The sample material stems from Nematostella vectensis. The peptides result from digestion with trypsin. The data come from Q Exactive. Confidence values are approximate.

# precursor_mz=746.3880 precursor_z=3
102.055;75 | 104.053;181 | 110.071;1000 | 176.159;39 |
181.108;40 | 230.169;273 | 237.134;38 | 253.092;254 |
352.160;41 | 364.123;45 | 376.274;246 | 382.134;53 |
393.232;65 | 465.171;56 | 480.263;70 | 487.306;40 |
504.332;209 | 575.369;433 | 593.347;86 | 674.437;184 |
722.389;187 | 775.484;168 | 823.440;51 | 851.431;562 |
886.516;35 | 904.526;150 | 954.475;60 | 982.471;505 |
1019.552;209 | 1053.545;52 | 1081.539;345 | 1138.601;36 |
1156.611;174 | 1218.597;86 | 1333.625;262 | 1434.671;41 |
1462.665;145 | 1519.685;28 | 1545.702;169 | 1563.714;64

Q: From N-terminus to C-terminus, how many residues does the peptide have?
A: Number of residues: 15.

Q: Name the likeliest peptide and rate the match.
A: [+229.1629]-YSIEEMVHDETVAQK[+229.1629]
How sure: 99%

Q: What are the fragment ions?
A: 110.071 (imm H) | 851.431 (b(5)) | 982.471 (b(6)) | 575.369 (y(3)) | 1081.539 (b(7)) | 230.169 (cleaved tag) | 1333.625 (b(9)) | 253.092 (internal HD) | 376.274 (y(1)) | 504.332 (y(2)) | 1019.552 (y(7)) | 722.389 (b(4)) | 674.437 (y(4)) | 104.053 (imm M) | 1156.611 (y(8)) | 1545.702 (b(11)-18) | 775.484 (y(5)) | 904.526 (y(6)) | 1462.665 (b(10)) | 1218.597 (b(8)) | 593.347 (b(3)) | 102.055 (imm E) | 480.263 (b(2)) | 393.232 (b(1)) | 1563.714 (b(11)) | 954.475 (a(6)) | 382.134 (internal HDE) | 1053.545 (a(7)) | 823.440 (a(5)) | 364.123 (internal HDE-18) | 1434.671 (a(10)) | 352.160 (internal VHD) | 487.306 (y(2)-17) | 237.134 (internal VH) | 1138.601 (y(8)-18) | 886.516 (y(6)-18)

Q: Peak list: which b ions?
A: b1, b2, b3, b4, b5, b6, b7, b8, b9, b10 and b11.

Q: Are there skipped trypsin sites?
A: Zero missed sites.

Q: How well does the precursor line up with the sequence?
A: The theoretical m/z is 746.3890, which gives an error of -1.3 ppm.

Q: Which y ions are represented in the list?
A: y1, y2, y3, y4, y5, y6, y7 and y8.